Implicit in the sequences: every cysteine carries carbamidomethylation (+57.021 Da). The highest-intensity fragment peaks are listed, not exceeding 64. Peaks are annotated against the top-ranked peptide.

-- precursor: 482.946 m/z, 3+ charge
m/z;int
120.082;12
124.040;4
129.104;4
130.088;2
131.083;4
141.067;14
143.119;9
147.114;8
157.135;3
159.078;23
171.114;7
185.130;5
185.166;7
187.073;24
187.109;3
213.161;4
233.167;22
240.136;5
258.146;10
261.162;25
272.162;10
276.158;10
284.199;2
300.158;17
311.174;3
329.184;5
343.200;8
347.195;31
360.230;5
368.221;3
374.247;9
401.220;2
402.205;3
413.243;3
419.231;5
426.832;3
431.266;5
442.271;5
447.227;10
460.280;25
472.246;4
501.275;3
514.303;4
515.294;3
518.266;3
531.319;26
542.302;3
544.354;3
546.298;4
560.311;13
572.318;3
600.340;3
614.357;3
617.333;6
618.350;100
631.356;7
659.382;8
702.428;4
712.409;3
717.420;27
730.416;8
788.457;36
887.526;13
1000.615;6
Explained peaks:
y1: 147.114
y2: 276.158
y3: 347.195
y4: 460.280
y5: 531.319
y6: 618.350
y7: 717.420
y8: 788.457
y9: 887.526
y10: 1000.615
b2: 187.073
b3: 300.158
b4: 447.227
b5: 560.311
b6: 659.382
b7: 730.416
y1-18: 129.104
y1-17: 130.088
y2-18: 258.146
y3-18: 329.184
y4-18: 442.271
y6-18: 600.340
b5-18: 542.302
b7-18: 712.409
a2: 159.078
a3: 272.162
a4: 419.231
a7: 702.428
internal VA-28: 143.119
internal AI-28: 157.135
internal VA: 171.114
internal AI: 185.130
internal LV-28: 185.166
internal VS: 187.109
internal LV: 213.161
internal LF-28: 233.167
internal LF: 261.162
internal LVA: 284.199
internal SAIA: 343.200
internal FLV: 360.230
internal LFL: 374.247
internal FLVA: 431.266
Imm-F: 120.082
Candidates, best first: {"GELFLVAVSAIAEK": 0.99}
Chemical formula: C67H111N15O20
Calculated mass: 1445.8130 Da
Share of listed intensity explained: 87%
Protein: Interleukin-17 receptor D (IL17RD, Q8NFM7)
Location: 447-460
Protein's organism: Homo sapiens
Observed mass: 1445.816 Da
Residues whose order the peaks leave open: G1-E2

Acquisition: This sample is of Homo sapiens origin. Proteins were digested with trypsin. Frag. method: HCD.